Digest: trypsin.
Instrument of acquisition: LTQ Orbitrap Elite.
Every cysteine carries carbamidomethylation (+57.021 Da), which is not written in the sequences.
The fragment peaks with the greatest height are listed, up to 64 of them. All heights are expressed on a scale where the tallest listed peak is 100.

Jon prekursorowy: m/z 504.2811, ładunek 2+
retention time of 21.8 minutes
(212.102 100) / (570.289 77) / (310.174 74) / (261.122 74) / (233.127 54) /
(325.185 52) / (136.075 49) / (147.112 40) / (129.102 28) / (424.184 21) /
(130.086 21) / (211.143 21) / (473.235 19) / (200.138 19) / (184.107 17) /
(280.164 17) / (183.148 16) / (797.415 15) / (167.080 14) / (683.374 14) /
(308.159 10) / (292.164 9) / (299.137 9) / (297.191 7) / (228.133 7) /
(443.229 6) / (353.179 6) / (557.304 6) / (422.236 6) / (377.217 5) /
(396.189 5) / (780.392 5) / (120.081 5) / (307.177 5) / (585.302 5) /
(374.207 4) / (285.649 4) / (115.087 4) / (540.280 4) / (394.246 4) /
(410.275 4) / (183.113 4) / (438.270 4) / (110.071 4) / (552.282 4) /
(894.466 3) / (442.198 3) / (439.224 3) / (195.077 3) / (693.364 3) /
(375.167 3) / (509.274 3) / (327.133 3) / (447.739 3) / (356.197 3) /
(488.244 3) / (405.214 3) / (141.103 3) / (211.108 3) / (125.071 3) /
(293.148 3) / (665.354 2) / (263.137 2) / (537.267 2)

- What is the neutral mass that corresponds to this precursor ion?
  In daltons, 1006.548, from (m/z − 1.00728) × 2.

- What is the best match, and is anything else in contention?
  LPNLPYYK 0.99

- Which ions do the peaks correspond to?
  129.102 [y1-H2O], 130.086 [y1-NH3], 136.075 [immonium Y], 147.112 [y1], 183.148 [a2], 184.107 [int PN-CO], 200.138 [int NL-CO], 211.143 [b2], 212.102 [int PN], 228.133 [int NL], 233.127 [int PY-CO], 261.122 [int PY], 285.649 [y4²⁺], 292.164 [y2-H2O], 293.148 [y2-NH3], 297.191 [a3], 299.137 [int YY-CO], 307.177 [b3-H2O], 308.159 [b3-NH3], 310.174 [y2], 325.185 [b3], 327.133 [int YY], 374.207 [int LPY], 410.275 [a4], 422.236 [int PNLP], 424.184 [int PYY], 438.270 [b4], 439.224 [y7-NH3²⁺], 447.739 [y7²⁺], 473.235 [y3], 488.244 [int NLPY], 537.267 [int LPYY], 552.282 [y4-H2O], 570.289 [y4], 585.302 [int PNLPY], 683.374 [y5], 780.392 [y6-NH3], 797.415 [y6], 894.466 [y7]

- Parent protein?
  glutathione transferase (CLF_106403, H2KRI2, Clonorchis sinensis), residues 52 to 59; number of other genes with the same peptide: 1.

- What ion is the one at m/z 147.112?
  What appears at m/z 147.112 is y1, namely the last residue (K), charge 1+.

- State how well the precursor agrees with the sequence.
  Theory gives m/z 504.2817; the error is then -1.1 ppm.